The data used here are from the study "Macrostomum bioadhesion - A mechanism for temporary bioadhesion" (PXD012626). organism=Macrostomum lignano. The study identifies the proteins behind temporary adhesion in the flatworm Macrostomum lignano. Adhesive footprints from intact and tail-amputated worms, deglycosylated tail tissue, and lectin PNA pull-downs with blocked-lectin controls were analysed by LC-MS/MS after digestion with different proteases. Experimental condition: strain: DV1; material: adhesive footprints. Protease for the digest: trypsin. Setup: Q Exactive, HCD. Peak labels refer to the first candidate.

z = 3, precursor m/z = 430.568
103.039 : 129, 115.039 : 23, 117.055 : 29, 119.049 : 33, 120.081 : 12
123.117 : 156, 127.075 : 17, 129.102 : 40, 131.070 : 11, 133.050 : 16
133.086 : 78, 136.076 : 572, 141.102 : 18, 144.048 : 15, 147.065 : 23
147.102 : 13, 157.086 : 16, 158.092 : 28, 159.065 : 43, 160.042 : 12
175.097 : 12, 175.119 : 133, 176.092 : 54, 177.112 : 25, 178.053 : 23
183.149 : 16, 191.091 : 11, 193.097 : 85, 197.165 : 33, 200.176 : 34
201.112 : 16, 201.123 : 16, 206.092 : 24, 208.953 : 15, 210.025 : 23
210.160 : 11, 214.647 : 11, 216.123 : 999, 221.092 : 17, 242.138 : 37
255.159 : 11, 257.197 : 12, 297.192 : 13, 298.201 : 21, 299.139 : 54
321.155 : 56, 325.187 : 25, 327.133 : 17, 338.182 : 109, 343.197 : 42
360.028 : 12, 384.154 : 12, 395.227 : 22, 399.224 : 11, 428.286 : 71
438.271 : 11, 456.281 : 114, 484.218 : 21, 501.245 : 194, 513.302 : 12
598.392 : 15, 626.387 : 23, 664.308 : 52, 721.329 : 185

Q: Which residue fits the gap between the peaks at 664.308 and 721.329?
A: The residue mass of glycine (G) is 57.021, which matches the gap of 57.021.

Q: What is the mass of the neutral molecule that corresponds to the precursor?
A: Taking the proton mass 1.00728 off the m/z and then multiplying by 3 gives 1288.682 Da.

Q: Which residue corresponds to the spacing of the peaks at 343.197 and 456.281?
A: Gap of 113.084 observed, consistent with residue mass 113.084 for leucine or isoleucine (L/I).

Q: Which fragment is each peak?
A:
175.119 y1
338.182 y2
501.245 y3
664.308 y4
721.329 y5
343.197 b3
456.281 b4
626.387 b6
395.227 b7(2+)
158.092 y1-17
321.155 y2-17
484.218 y3-17
210.160 b2-18
325.187 b3-18
438.271 b4-18
200.176 a2
428.286 a4
598.392 a6
193.097 internal-GY-28
221.092 internal-GY
299.139 internal-YY-28
327.133 internal-YY
384.154 internal-GYY
399.224 internal-DILG
136.076 imm(Y)

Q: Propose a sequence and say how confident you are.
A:
#1 KVDILGYYYR	near certain, 99%